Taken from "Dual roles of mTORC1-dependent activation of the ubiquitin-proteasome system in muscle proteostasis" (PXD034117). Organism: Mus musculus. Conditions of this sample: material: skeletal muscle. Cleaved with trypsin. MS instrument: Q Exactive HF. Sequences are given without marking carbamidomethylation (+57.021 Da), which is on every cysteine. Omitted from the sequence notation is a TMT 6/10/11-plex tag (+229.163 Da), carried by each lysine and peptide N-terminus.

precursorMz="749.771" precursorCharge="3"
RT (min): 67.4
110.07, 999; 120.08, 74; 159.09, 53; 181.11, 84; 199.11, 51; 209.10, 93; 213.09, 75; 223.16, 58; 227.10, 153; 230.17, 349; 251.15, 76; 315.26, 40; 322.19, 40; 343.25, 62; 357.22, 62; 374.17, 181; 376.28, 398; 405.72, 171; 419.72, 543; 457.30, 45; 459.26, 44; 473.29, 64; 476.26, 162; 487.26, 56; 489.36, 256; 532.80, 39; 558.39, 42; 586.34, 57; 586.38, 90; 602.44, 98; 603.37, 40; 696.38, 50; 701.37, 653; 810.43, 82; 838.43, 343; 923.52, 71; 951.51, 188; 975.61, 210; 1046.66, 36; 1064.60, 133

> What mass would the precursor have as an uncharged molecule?
2246.291 Da, from (m/z − 1.00728) × 3.

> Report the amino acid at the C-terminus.
K, lysine.

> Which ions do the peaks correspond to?
376.28 = y1, 489.36 = y2, 602.44 = y3, 975.61 = y6, 1046.66 = y7, 343.25 = b1, 457.30 = b2, 586.34 = b3, 701.37 = b4, 838.43 = b5, 419.72 = b5++, 951.51 = b6, 476.26 = b6++, 1064.60 = b7, 532.80 = b7++, 315.26 = a1, 810.43 = a5, 923.52 = a6, 181.11 = internal HA-CO, 199.11 = internal PE-CO, 209.10 = internal HA, 223.16 = internal HL-CO, 227.10 = internal PE, 251.15 = internal HL, 322.19 = internal LHA, 374.17 = internal PEF, 487.26 = internal PEFI, 110.07 = immonium H, 120.08 = immonium F, 230.17 = cleaved tag

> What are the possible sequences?
LNEDHLLHAPEFIIK [very strong, 99%]

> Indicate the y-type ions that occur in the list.
y1, y2, y3, y6 and y7.

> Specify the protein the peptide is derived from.
Myomesin-1 (Myom1, Q62234), residues 249 to 263.

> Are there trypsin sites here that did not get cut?
Count: 0.

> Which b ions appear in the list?
b1, b2, b3, b4, b5, b6 and b7.